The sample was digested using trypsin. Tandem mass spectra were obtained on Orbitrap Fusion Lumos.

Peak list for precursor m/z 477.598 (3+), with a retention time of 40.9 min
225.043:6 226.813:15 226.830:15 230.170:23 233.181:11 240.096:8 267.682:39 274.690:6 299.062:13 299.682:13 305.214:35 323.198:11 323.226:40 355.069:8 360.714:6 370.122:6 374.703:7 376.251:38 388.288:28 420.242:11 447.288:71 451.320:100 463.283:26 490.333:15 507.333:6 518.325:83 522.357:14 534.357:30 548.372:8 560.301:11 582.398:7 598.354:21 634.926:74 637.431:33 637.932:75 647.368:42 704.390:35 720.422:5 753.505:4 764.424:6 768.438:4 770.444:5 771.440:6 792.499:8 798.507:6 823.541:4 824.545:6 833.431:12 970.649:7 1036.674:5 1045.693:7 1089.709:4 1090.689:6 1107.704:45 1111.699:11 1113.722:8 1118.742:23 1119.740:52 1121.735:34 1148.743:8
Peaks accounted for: 451.320 y1 | 598.354 y2 | 299.682 y2++ | 376.251 b1 | 447.288 b2 | 518.325 b3 | 647.368 b4 | 704.390 b5 | 833.431 b6 | 534.357 y2-CH4SO | 267.682 y2-CH4SO++ | 720.422 y4-CH4SO | 490.333 a3 | 305.214 whole tag
Possible sequences: {"(tmtpro)-AAAEGEM(ox)K(tmtpro)": "99%"}
Theoretical neutral mass: 1429.7732 Da; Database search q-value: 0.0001; Precursor neutral mass: 1429.772 Da; Residues the ladder does not order: none